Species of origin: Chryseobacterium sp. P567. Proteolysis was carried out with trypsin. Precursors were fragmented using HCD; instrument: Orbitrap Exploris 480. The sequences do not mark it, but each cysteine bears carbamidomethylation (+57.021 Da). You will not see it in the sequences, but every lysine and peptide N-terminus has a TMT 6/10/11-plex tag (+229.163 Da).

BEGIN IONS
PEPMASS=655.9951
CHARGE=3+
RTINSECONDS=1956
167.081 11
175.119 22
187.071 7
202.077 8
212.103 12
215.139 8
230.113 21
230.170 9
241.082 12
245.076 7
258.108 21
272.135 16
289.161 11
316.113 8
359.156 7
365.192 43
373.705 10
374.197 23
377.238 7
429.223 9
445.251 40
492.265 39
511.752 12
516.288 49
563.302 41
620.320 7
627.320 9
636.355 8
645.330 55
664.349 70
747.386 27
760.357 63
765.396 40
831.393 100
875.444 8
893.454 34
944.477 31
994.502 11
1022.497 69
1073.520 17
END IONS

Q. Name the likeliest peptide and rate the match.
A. FDATTQEIADEAGVNR
Probability: 99%

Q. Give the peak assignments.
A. 175.119 [y(1)], 187.071 [int DA], 212.103 [int TQ-H2O], 230.113 [int TQ], 230.170 [intact tag], 245.076 [int DE], 258.108 [int QE], 272.135 [y(2)-NH3], 289.161 [y(2)], 316.113 [int ADE], 359.156 [int TQE], 377.238 [b(1)], 445.251 [y(4)], 492.265 [b(2)], 516.288 [y(5)], 563.302 [b(3)], 627.320 [y(6)-H2O], 636.355 [a(4)], 645.330 [y(6)], 664.349 [b(4)], 747.386 [b(5)-H2O], 760.357 [y(7)], 765.396 [b(5)], 831.393 [y(8)], 875.444 [b(6)-H2O], 893.454 [b(6)], 944.477 [y(9)], 994.502 [a(7)], 1022.497 [b(7)], 1073.520 [y(10)]

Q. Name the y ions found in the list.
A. y1, y2, y4, y5, y6, y7, y8, y9 and y10.

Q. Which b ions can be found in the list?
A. b1, b2, b3, b4, b5, b6 and b7.